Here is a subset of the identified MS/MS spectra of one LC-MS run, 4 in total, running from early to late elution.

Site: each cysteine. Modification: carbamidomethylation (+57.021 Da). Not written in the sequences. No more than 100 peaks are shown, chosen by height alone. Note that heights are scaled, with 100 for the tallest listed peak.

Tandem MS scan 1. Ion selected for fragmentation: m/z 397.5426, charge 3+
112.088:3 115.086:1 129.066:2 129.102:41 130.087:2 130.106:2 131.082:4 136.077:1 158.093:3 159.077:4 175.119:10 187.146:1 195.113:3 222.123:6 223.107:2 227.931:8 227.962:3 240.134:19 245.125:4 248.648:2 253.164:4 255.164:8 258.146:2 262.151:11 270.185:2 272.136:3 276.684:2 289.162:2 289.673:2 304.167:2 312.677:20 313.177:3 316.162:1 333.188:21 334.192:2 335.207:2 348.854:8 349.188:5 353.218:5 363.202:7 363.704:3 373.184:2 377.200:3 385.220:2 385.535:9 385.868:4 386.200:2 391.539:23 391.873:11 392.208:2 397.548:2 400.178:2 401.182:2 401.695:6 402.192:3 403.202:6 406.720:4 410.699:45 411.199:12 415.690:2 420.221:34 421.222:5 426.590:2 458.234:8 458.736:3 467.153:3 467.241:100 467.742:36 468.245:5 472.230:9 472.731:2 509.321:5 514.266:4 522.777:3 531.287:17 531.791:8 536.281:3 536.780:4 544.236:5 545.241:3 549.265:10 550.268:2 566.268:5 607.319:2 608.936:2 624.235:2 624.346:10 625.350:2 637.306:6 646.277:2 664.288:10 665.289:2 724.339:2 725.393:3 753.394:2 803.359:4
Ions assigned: y8²⁺ 467.241, y7²⁺ 410.699, y8²⁺ 13C 467.742, y4 420.221, p-H2O³⁺ 391.539, y3 333.188, b5-H2O²⁺ 312.677, b2-H2O 240.134, y9²⁺ 531.287, y7²⁺ 13C 411.199, y2 262.151, p-H2O³⁺ 13C 391.873, y5 549.265, y1 175.119, b5-H2O 624.346, y6 664.288, y9²⁺ 13C 531.791, y8-H2O²⁺ 458.234, b4-H2O²⁺ 255.164, y7-H2O²⁺ 401.695, y4 13C 421.222, b4-H2O 509.321, b3-H2O 353.218, y8²⁺ 13C2 468.245, y2-NH3 245.125, internal IRDE 514.266, y7-NH3 803.359, y1-NH3 158.093, b5-H2O²⁺ 13C 313.177, internal RD 272.136, b6-H2O²⁺ 377.200, y8-H2O²⁺ 13C 458.736, Imm-R-NH3 112.088, y9-NH3²⁺ 522.777, y6 13C 665.289, internal IRD 385.220, y6-H2O 646.277, y3 13C 334.192, y5 13C 550.268, p-H2O³⁺ 13C2 392.208, b6-H2O 753.394, b5-H2O 13C 625.350, b2 258.146, y3-NH3 316.162
Assignment: EKIRDESASR - firm, 99%
Chemical formula: C47H83N17O19; Explained intensity: 70%; Bond coverage: 9 of 9; Protein: Xylulose kinase (Xylb, A0AAX6NRD3)
Probable second peptide in the scan: ASAYNNR (2+, m/z 398.19): b2 159.077, y2 289.162, y3 403.202, y4 566.268, y5 637.306, y6 724.339

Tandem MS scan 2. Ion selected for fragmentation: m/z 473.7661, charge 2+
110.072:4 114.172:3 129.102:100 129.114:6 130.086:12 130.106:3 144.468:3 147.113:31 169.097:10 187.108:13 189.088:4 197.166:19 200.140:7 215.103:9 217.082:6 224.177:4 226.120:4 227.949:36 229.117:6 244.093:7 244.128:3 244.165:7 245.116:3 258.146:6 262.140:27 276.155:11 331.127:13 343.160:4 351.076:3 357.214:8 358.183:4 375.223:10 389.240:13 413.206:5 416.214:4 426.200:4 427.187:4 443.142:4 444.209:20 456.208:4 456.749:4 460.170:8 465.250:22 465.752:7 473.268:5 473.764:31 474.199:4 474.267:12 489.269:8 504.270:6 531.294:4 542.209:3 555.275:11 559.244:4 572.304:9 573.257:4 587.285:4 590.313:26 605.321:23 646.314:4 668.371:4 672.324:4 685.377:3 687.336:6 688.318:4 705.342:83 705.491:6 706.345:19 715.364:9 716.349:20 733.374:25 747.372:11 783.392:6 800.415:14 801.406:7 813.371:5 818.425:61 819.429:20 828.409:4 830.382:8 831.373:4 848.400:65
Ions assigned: y1-H2O 129.102, y6 705.342, y7 818.425, p²⁺ 473.764, y1 147.113, y2 262.140, y5 590.313, p-NH3²⁺ 465.250, y7 13C 819.429, internal IDTN 444.209, y6 13C 706.345, b7 800.415, internal DTN 331.127, y1-NH3 130.086, p²⁺ 13C 474.267, b5-NH3 555.275, y3 375.223, b5 572.304, y4 489.269, b3 357.214, p-NH3²⁺ 13C 465.752, y7-NH3 801.406, b7-NH3 783.392, y6-H2O 687.336, y6-NH3 688.318, b2-H2O 224.177, internal NLD 343.160, y2-H2O 244.128, y2-NH3 245.116, y1-H2O 13C 130.106
Assignment: KIDTNLDK - firm, 99%
Chemical formula: C40H71N11O15; Explained intensity: 57%; Bond coverage: 7 of 7; Protein: Succinate dehydrogenase [ubiquinone] iron-sulfur subunit, mitochondrial (Sdhb, G5BZN6)

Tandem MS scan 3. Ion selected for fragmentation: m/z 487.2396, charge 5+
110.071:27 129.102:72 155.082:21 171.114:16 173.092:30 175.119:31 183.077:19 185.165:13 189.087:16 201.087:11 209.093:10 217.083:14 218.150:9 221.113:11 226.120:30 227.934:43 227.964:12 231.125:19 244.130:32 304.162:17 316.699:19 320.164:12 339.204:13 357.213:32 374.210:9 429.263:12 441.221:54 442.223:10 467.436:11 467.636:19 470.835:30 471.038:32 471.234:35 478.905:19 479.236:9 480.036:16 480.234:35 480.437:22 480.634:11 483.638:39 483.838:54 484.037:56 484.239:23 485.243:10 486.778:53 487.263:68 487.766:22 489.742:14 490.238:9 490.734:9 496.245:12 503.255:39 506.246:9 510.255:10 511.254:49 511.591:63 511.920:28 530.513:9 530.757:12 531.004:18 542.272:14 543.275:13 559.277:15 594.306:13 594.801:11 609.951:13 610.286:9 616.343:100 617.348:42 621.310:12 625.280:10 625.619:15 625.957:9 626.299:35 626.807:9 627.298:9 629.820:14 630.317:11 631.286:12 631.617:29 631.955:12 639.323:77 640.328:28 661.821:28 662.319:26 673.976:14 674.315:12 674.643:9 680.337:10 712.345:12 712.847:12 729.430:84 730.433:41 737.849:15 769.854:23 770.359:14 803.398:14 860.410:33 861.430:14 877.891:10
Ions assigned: y5 639.323, p-NH3⁵⁺ 13C 484.037, p-NH3⁵⁺ 483.838, y3 441.221, p-H2O⁵⁺ 483.638, y10²⁺ 626.299, y1 175.119, a2 173.092, y5 13C 640.328, y11²⁺ 661.821, Imm-H 110.071, y11²⁺ 13C 662.319, p-NH3⁵⁺ 13C2 484.239, y13²⁺ 769.854, b2-H2O 183.077, y2 304.162, y4 542.272, y17³⁺ 673.976, y11-CH4SO²⁺ 629.820, y13²⁺ 13C 770.359, b9-H2O²⁺ 496.245, y12²⁺ 13C 712.847, y5²⁺ 320.164, y17³⁺ 13C 674.315, y16³⁺ 631.286, y5-H2O 621.310, y12²⁺ 712.345, y3²⁺ 221.113, y11-CH4SO²⁺ 13C 630.317, b2 201.087, y15²⁺ 877.891, y3 13C 442.223, b7-H2O²⁺ 374.210
Assignment: EALVKHSEDTADRPPM[Oxidation]PTHER - firm, 99%
Chemical formula: C101H162N32O36S; Explained intensity: 33%; Bond coverage: 13 of 20; Protein: Cytochrome P450 (LOC101722406, A0AAX6P7K3)

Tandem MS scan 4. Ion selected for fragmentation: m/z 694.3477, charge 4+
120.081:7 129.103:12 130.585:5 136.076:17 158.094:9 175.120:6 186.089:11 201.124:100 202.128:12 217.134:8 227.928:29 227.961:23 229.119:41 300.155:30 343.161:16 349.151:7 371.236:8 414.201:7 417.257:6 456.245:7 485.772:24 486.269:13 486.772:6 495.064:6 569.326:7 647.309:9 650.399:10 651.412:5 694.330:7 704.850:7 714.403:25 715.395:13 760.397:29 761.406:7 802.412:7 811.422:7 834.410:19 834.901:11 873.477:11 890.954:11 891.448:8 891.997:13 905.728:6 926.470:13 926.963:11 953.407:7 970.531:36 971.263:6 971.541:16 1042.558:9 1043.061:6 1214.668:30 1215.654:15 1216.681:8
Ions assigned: a2 201.124, b2 229.119, y8 970.531, y10 1214.668, y6 760.397, y8²⁺ 485.772, Imm-Y 136.076, y8 13C 971.541, b3 343.161, y8²⁺ 13C 486.269, y15²⁺ 891.997, a2 13C 202.128, internal NA 186.089, y7 873.477, y18²⁺ 1042.558, y1-NH3 158.094, y5 647.309, internal NAY 349.151, y6 13C 761.406, y21³⁺ 811.422, Imm-F 120.081, b4 414.201, internal PTEK 456.245, y1 175.120, y3 417.257, y8²⁺ 13C2 486.772, y18²⁺ 13C 1043.061
Assignment: DINAYNGDEPTEKLPFPIIDDKNR - good, 90%
Chemical formula: C122H188N32O42; Explained intensity: 59%; Bond coverage: 12 of 23; Protein: Peroxiredoxin-6 (Prdx6, G5ART4)

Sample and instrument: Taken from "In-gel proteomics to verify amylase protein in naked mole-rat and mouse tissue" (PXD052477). The study's record names Mus musculus and Heterocephalus glaber. Sample details: extract: in-gel tryptic digest. The enzyme used for digestion was trypsin. Data were collected with HCD fragmentation on Orbitrap Exploris 480.